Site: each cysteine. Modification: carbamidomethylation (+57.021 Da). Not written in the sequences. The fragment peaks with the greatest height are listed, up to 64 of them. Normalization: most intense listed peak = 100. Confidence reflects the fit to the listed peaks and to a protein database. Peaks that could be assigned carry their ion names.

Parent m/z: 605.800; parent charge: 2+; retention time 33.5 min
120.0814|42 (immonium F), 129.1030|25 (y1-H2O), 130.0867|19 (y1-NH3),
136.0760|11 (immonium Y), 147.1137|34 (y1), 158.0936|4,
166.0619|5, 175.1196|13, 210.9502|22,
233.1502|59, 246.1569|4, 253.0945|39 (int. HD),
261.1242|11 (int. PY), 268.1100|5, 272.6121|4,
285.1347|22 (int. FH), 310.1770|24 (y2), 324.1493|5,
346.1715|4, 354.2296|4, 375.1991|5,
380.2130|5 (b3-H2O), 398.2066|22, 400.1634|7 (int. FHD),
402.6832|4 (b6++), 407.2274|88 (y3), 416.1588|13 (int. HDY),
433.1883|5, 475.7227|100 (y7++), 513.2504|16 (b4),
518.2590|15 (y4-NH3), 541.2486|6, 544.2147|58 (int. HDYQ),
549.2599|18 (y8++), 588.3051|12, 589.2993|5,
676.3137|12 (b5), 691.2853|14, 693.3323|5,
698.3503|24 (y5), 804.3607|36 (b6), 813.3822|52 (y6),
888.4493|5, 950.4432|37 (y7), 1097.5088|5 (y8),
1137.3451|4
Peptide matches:
- LFHDYQPYK (0.99)
Modifications: none
Elemental formula: C59H79N13O15
Calculated monoisotopic mass: 1209.5819 Da
Backbone bonds with an ion: 8 of 8
Taxon: Brucella abortus
Order not shown by the fragments: none

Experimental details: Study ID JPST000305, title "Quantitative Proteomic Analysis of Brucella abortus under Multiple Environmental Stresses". The sample analysed here came from Brucella abortus. The proteins had been digested by trypsin. The instrument in this experiment was Q Exactive.